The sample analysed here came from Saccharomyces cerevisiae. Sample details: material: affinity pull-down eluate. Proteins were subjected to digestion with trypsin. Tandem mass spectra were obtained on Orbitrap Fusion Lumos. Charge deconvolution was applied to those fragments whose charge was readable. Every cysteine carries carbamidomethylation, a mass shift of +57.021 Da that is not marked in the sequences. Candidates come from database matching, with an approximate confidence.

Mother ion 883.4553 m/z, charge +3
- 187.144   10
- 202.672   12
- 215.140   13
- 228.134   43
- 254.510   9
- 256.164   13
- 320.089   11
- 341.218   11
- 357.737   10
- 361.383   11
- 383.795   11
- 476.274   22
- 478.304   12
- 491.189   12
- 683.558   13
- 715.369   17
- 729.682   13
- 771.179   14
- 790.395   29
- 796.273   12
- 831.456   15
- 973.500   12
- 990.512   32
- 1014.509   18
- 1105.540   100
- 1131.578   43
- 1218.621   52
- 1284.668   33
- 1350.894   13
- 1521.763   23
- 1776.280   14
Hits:
- LNITSDALEGITTTIDSLNAELESK (0.90)
Modified residues: none
Chemical formula: C112H190N28O45
Intensity explained: 57%
Source protein: Structural maintenance of chromosomes protein 3 (SMC3, P47037)
Location: 819-843
Protein's organism: Saccharomyces cerevisiae
Order taken from the database: L1-N2, T4-A7, L8-G10, S17-L18, N19-E21, L22-K25
Peaks accounted for:
* 187.144 = internal-IT-28
* 215.140 = internal-IT
* 228.134 = b2
* 341.218 = b3
* 476.274 = y4
* 715.369 = b7
* 790.395 = y7
* 990.512 = y9
* 1014.509 = b10
* 1105.540 = y10
* 1218.621 = y11
* 1521.763 = y14